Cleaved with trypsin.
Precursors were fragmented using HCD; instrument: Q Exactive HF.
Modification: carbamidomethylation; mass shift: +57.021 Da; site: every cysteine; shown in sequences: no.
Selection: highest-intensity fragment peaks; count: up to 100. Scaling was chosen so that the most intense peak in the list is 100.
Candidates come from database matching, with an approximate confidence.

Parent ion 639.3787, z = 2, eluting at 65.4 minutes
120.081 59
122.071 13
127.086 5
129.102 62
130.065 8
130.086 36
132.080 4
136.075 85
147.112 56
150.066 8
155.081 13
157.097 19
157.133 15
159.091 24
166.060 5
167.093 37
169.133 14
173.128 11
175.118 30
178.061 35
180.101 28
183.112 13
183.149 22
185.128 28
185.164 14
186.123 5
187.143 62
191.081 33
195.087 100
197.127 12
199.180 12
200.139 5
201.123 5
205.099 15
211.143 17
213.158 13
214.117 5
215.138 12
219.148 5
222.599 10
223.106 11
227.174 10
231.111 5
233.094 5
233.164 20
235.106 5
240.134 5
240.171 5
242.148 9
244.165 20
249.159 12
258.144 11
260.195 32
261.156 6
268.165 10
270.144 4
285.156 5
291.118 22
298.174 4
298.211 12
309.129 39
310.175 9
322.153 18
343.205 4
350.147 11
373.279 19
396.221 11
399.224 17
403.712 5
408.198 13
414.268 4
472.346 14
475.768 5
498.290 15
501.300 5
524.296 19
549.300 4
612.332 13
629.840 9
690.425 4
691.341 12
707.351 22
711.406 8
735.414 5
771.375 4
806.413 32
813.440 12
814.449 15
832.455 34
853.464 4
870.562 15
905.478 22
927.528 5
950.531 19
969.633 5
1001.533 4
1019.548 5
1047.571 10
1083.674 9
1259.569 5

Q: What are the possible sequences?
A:
- GHNVADLVVILK, confident

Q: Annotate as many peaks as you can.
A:
  147.112 y1
  260.195 y2
  373.279 y3
  472.346 y4
  870.562 y8
  969.633 y9
  1083.674 y10
  195.087 b2
  309.129 b3
  408.198 b4
  707.351 b7
  806.413 b8
  403.712 b8^2
  905.478 b9
  129.102 y1-H2O
  130.086 y1-NH3
  291.118 b3-H2O
  1001.533 b10-NH3
  167.093 a2
  285.156 internal-NVA
  399.224 internal-VADL

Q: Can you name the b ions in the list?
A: b2, b3, b4, b7, b8 and b9.